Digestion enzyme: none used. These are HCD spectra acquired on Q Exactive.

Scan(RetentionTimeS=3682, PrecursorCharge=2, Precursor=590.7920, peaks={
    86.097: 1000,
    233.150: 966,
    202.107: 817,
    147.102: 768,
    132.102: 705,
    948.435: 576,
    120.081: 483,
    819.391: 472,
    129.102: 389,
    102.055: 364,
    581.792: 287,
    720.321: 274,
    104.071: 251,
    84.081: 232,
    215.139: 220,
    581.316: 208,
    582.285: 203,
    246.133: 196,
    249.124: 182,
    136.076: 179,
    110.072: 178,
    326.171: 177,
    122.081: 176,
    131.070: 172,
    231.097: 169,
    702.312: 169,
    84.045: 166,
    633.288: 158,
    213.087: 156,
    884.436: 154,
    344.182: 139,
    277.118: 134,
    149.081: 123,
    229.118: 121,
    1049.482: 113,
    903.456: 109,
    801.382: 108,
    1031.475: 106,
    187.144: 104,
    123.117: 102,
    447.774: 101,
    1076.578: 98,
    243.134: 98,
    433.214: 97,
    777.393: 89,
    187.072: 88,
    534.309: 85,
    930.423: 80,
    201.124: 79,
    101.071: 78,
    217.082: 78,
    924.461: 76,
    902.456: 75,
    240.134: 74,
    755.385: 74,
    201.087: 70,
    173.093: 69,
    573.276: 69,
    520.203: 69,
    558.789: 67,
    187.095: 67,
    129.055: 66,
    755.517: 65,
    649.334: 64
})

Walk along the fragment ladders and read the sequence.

Neutral precursor mass: 1179.569 Da, from m/z 590.7920 at charge 2+.

The b ions, taken from the N-terminus, build up from a proton (1.007):
b 520.203: +519.196 = an unresolved gap
b 633.288: +113.085 = L/I
b 720.321: +87.033 = S
b 819.391: +99.070 = V
b 948.435: +129.044 = E
b 1049.482: +101.047 = T
Subtracting water and the last b ion from MH+: 113.08 = L/I

Partial sequence: {519.196}LSVETL. L stands for leucine or isoleucine, which have the same mass.

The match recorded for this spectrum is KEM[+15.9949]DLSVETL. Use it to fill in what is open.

519.196 Da is KEM[+15.9949]D, whose residues add up to 519.200.
Total: 1179.569 Da calculated, 1179.569 Da from the precursor.

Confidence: 99%
Identified fragments: 84.05 Imm-E-18 | 84.08 Imm-K-17 | 86.10 Imm-L/I | 102.06 Imm-E | 132.10 y1 | 201.12 int LS | 213.09 int ET-18 | 215.14 y2-18 | 229.12 int DL | 231.10 int ET | 233.15 y2 | 240.13 b2-18 | 344.18 y3-18 | 520.20 b4 | 558.79 prec-64^2 | 581.79 prec-18^2 | 582.29 prec-17^2 | 633.29 b5 | 702.31 b6-18 | 720.32 b6 | 801.38 b7-18 | 819.39 b7 | 884.44 b8-64 | 930.42 b8-18 | 948.44 b8 | 1031.48 b9-18 | 1049.48 b9